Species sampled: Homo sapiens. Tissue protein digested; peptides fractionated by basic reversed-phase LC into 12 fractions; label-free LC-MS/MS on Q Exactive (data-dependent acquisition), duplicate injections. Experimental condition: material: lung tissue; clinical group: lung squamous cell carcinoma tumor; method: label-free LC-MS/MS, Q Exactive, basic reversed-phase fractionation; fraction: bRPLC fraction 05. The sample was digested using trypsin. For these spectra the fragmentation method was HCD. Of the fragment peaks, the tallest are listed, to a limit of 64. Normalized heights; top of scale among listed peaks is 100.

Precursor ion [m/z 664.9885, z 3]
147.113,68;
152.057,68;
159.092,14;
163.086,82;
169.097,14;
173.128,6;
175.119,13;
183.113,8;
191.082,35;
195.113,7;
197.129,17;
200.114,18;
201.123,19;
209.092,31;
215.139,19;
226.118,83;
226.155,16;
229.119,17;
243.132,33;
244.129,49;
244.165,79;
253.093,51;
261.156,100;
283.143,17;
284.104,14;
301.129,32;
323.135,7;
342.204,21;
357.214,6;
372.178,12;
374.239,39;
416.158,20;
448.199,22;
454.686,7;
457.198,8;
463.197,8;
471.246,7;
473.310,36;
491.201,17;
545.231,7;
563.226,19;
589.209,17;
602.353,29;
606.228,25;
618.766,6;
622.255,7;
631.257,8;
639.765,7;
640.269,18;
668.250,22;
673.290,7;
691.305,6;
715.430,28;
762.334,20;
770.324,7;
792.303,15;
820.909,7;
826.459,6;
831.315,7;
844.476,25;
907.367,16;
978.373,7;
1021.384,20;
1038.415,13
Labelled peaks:
- 147.113: y1
- 159.092: Imm-W
- 163.086: a1
- 191.082: b1
- 201.123: EV-CO internal
- 215.139: EI-CO internal
- 229.119: EV internal
- 243.132: EI internal
- 244.129: y2-NH3
- 253.093: HD internal
- 261.156: y2
- 301.129: YH internal
- 342.204: IEV internal
- 357.214: y3-NH3
- 372.178: EIE internal
- 374.239: y3
- 416.158: YHD internal
- 471.246: EIEV internal
- 473.310: y4
- 491.201: b3
- 602.353: y5
- 606.228: b4
- 631.257: b9-NH3(2+)
- 639.765: b9(2+)
- 715.430: y6
- 792.303: b5
- 826.459: y7-H2O
- 844.476: y7
- 1021.384: b7
Proposed peptide: (+43.01)-FYHDWNDKEIEVLNK - secure, 99%
PTMs: carbamylation on the N-terminus
Theoretical neutral mass: 1991.9377 Da
Mass error: +3.0 ppm
Explained intensity: 57%
Taxon: Homo sapiens
Precursor neutral mass: 1991.944 Da
Residues whose order the peaks leave open: Y2-H3, N6-D7